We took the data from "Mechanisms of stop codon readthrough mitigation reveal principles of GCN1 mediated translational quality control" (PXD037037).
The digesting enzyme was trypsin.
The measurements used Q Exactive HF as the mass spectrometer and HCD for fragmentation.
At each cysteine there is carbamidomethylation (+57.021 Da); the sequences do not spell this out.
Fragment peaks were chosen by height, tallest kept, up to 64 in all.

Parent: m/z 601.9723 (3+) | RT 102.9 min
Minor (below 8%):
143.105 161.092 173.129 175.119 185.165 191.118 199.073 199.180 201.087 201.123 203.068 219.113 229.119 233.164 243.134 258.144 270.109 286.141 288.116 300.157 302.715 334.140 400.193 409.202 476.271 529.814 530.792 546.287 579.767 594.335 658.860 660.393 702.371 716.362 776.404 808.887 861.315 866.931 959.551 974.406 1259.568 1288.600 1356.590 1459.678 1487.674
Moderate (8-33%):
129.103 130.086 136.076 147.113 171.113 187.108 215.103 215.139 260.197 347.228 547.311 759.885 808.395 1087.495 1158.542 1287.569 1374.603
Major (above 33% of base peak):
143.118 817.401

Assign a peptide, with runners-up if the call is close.
AVDSDEEREILAESLK, almost certain

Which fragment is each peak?
- y1-H2O, 129.103
- y1-NH3, 130.086
- a2, 143.118
- y1, 147.113
- b2, 171.113
- internal SL-CO, 173.129
- internal VD-CO, 187.108
- internal AE, 201.087
- internal SL, 201.123
- internal DS, 203.068
- internal VD, 215.103
- internal EI-CO, 215.139
- internal EI, 243.134
- a3, 258.144
- y2, 260.197
- b3, 286.141
- y3, 347.228
- y4, 476.271
- y9++, 529.814
- y5, 547.311
- y10++, 594.335
- y11++, 658.860
- y6, 660.393
- y12++, 716.362
- y13++, 759.885
- y14-H2O++, 808.395
- y14-NH3++, 808.887
- y14++, 817.401
- y15++, 866.931

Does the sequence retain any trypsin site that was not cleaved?
n = 1; after R8.

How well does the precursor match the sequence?
Referenced to the computed m/z of 601.9705, the error is +2.9 ppm.